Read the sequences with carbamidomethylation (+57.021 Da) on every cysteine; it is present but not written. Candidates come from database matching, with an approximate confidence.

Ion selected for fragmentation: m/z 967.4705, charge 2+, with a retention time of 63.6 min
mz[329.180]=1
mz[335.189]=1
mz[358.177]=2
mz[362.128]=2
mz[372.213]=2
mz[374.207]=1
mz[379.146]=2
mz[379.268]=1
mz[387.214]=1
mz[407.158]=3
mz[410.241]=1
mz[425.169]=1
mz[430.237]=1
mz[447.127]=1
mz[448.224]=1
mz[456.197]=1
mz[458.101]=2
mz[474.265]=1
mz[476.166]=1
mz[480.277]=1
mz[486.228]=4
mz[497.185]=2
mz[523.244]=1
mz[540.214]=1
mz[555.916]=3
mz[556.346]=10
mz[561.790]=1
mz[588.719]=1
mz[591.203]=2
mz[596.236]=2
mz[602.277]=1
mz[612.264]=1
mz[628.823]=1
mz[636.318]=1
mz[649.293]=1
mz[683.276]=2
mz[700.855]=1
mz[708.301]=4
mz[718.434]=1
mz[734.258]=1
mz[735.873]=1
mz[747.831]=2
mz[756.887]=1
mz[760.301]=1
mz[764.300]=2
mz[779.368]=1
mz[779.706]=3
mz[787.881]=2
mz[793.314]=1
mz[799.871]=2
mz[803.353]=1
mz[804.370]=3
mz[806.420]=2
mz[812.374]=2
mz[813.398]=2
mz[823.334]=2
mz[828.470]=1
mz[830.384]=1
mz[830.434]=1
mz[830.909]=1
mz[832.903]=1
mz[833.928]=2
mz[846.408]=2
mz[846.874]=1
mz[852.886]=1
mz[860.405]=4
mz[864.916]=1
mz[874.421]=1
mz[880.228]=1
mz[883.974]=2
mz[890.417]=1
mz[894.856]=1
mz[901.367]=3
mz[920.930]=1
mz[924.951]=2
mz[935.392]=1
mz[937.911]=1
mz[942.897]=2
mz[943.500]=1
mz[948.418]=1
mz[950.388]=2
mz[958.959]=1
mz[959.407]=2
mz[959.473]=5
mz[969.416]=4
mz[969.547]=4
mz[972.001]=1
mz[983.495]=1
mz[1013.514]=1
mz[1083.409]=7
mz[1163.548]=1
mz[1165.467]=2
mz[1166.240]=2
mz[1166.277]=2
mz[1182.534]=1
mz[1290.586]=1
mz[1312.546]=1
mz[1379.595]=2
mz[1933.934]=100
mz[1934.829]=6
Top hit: ITVKNPVVEMDGDEMTR
Est. probability: 90%
Molecular formula: C80H136N22O29S2
Monoisotopic mass: 1932.9285 Da
Mass error: -1.1 ppm
Share of listed intensity explained: 44%
Backbone bonds with an ion: 4 of 16
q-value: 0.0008
Matched peaks:
556.346	b5
708.301	y6
860.405	y15++
958.959	prec-NH3++
1083.409	y9
1933.934	prec

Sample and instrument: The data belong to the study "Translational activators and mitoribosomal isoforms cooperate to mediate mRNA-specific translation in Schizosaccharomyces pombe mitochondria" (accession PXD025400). Species of origin: Schizosaccharomyces pombe 927. Recorded for this sample: material: mitochondria; extract: anti-cMyc immunoprecipitate. The protease here was trypsin. Source instrument: timsTOF Pro.